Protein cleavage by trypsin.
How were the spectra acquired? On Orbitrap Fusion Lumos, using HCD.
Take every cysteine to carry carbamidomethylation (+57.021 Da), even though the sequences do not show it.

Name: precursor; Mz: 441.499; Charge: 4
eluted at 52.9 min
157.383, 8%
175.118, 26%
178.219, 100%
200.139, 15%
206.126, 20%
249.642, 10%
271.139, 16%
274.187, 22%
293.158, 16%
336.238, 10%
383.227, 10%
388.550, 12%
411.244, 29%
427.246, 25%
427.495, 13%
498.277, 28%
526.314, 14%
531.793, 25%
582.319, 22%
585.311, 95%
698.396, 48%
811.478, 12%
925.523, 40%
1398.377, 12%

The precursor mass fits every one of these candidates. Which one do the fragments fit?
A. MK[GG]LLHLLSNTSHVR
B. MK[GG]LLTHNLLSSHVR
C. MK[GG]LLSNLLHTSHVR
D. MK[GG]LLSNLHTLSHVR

Pick B, MK[GG]LLTHNLLSSHVR.

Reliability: 99%
Peaks accounted for: 585.311 y(5), 698.396 y(6), 925.523 y(8), 411.244 y(3), 498.277 y(4), 175.118 y(1), 531.793 y(9)^2+, 274.187 y(2), 582.319 y(10)^2+, 206.126 y(3)^2+, 293.158 y(5)^2+, 811.478 y(7), 388.550 y(10)^3+, 249.642 y(4)^2+